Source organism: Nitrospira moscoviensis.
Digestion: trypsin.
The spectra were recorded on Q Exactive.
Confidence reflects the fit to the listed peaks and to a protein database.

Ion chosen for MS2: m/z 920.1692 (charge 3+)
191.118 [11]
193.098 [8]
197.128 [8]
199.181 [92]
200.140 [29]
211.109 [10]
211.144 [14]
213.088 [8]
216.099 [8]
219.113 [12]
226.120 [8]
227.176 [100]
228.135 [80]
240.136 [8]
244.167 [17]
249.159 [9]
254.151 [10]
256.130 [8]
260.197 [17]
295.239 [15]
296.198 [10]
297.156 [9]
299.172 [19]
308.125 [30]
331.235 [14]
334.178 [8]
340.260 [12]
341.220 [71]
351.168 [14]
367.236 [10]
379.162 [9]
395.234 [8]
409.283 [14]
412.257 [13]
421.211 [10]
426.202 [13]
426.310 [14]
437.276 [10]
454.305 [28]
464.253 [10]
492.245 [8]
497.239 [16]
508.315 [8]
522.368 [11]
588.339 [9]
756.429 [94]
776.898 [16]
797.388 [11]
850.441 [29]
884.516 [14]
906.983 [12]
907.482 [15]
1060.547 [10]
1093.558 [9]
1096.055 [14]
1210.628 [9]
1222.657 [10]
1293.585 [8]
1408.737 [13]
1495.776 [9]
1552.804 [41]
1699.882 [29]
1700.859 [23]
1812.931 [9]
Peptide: LLINLASGYLFGSGEDQ[-17.0265]LKPAGAEALK [unlikely, 30%]
Neutral mass: 2757.486 Da
Ion assignments: 227.176: b2 | 756.429: y8 | 199.181: a2 | 341.220: int(LIN) | 308.125: int(SGY) | 454.305: b4 | 1700.859: y17 | 299.172: int(NLA) | 260.197: y2 | 497.239: int(PAGAEA) | 907.482: y18^2 | 884.516: y9 | 331.235: y3 | 426.310: a4 | 412.257: int(INLA) | 426.202: int(PAGAE) | 340.260: b3 | 421.211: int(SGYL) | 437.276: b4-NH3 | 297.156: int(PAGA) | 379.162: int(ASGY) | 588.339: y6 | 226.120: int(PAG) | 334.178: int(GYL) | 216.099: int(ASG)